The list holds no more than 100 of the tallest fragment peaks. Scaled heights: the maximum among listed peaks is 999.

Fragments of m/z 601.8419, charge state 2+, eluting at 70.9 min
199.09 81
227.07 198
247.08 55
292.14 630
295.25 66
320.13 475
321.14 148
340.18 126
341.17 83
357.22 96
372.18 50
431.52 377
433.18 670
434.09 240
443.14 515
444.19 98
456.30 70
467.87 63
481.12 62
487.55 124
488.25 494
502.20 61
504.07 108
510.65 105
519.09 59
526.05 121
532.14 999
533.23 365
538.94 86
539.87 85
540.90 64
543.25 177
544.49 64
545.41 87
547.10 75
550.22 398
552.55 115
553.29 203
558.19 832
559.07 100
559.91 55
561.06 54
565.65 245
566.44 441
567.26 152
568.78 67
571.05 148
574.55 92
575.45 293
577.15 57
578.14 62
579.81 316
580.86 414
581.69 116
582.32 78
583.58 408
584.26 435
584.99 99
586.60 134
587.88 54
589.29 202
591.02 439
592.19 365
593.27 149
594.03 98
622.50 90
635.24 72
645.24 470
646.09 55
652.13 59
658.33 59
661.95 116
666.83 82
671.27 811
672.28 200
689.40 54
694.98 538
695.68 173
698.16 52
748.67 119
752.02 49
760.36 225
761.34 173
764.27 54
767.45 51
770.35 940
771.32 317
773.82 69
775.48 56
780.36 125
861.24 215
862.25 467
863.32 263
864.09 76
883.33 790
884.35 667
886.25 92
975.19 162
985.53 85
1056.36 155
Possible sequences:
#1 [+57.0215]-VYLVLDPQAK, 65%
Fragment ions: 292.14 = a2; 320.13 = b2; 433.18 = b3; 434.09 = b3+i; 443.14 = y4; 444.19 = y4+i; 532.14 = b4; 533.23 = b4+i; 558.19 = y5; 559.07 = y5+i; 645.24 = b5; 646.09 = b5+i; 671.27 = y6; 672.28 = y6+i; 760.36 = b6; 770.35 = y7; 771.32 = y7+i; 883.33 = y8; 985.53 = b8; 1056.36 = b9

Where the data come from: Sample species: Pieris rapae rapae. Recorded for this sample: health: wild-caught adult male. Peptides were generated by digestion with trypsin. Instrument = Orbitrap Fusion Lumos; fragmentation = CID. Fragment masses are of low resolution, good to about 0.5 m/z.